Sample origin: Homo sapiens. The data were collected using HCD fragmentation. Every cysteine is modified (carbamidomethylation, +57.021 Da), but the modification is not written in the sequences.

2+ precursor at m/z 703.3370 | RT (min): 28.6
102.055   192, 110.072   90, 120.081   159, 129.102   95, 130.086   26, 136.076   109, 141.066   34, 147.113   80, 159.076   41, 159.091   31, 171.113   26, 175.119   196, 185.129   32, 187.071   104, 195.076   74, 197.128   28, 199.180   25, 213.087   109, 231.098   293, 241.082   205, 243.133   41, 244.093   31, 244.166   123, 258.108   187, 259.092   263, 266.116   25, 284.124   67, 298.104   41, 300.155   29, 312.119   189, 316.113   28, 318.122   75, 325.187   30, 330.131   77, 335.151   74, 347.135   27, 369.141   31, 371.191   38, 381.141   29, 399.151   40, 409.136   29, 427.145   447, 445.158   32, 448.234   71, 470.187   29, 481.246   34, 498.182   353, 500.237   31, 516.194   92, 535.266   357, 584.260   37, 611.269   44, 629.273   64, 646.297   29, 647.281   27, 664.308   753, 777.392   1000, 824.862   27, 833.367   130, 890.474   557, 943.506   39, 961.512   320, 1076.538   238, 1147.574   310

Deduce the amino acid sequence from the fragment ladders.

The precursor sits at m/z 703.3370 with charge 2+, so the neutral mass is 1404.659 Da.

y-ion ladder, read starting at the C-terminus, from H2O plus a proton (19.018):
y1 175.119: +156.101 = R
y2 335.151: +160.032 = C(+57.02)
y3 448.234: +113.083 = L/I
y4 535.266: +87.032 = S
y5 664.308: +129.042 = E
y6 777.392: +113.084 = L/I
y7 890.474: +113.082 = L/I
y8 961.512: +71.038 = A
y9 1076.538: +115.026 = D
y10 1147.574: +71.036 = A
The last y ion falls 258.09 short of MH+, which corresponds to possibly E + E

For the b series, read from the N-terminus and start from a proton (1.007):
b2 259.092: +258.085 = possibly E + E
b3 330.131: +71.039 = A
b4 445.158: +115.027 = D
b5 516.194: +71.036 = A
b6 629.273: +113.079 = L/I

What the steps support is (258.085 Da)ADALLESLCR; they leave the rest open. L = Leu or Ile.

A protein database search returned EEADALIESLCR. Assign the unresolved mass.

258.085: EE, 258.085 by calculation
Calculated mass 1404.655 Da; observed 1404.659 Da.

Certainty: 0.99
Marked peaks:
102.055 → a1
159.076 → int AD-CO
175.119 → y1
185.129 → int AL
187.071 → int AD
231.098 → a2
241.082 → b2-H2O
243.133 → int IE
258.108 → int ADA
259.092 → b2
298.104 → int EAD-H2O
300.155 → int DAL
312.119 → b3-H2O
316.113 → int EAD
318.122 → y2-NH3
330.131 → b3
335.151 → y2
371.191 → int ADAL
427.145 → b4-H2O
445.158 → b4
448.234 → y3
498.182 → b5-H2O
516.194 → b5
535.266 → y4
611.269 → b6-H2O
629.273 → b6
646.297 → y5-H2O
647.281 → y5-NH3
664.308 → y5
777.392 → y6
890.474 → y7
943.506 → y8-H2O
961.512 → y8
1076.538 → y9
1147.574 → y10